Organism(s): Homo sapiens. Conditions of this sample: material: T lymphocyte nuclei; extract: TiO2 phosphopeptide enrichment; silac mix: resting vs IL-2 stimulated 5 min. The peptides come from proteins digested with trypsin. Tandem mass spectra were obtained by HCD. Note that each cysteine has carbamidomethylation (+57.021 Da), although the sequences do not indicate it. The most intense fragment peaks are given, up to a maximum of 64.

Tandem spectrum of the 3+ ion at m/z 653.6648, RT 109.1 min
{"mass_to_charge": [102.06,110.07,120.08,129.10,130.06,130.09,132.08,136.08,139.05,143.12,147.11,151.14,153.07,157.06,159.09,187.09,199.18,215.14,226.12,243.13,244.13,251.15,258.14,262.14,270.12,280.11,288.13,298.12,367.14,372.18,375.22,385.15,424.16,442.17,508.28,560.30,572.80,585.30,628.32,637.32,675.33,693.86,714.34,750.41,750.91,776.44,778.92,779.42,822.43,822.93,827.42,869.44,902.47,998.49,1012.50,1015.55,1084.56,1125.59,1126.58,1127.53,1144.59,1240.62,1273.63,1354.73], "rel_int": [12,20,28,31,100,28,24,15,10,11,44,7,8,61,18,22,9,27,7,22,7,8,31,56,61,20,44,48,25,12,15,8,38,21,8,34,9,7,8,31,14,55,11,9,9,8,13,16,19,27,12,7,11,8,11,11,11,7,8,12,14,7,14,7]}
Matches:
- EWSGLLEELARN[Deamidated]GQIDK: almost certain
Mods: deamidation on N12
Chemical formula: C85H135N23O30
Error: -1.0 ppm
Backbone bonds with an ion: 13 of 16
From protein: ATP-dependent 6-phosphofructokinase, platelet type (PFKP, Q01813)
Neutral mass: 1957.973 Da
Residues the ladder does not order: E1-W2, A10-R11, G13-Q14
Peak assignments: a1+ 102.06; y1-H2O+ 129.10; y1-NH3+ 130.09; y1+ 147.11; imm(W) 159.09; internal-LE-CO 215.14; internal-LE 243.13; y2-H2O+ 244.13; internal-SGL 258.14; y2+ 262.14; a2+ 288.13; b2-H2O+ 298.12; internal-LEE 372.18; y3+ 375.22; b3-H2O+ 385.15; b4-H2O+ 442.17; y9++ 508.28; y5+ 560.30; y10++ 572.80; y11-H2O++ 628.32; y11++ 637.32; y6+ 675.33; y12++ 693.86; y13++ 750.41; y13++ isotope 750.91; y14++ 778.92; y14++ isotope 779.42; y15++ 822.43; y15++ isotope 822.93; y8+ 902.47; y9+ 1015.55; y10-H2O+ 1126.58; y10+ 1144.59; y11+ 1273.63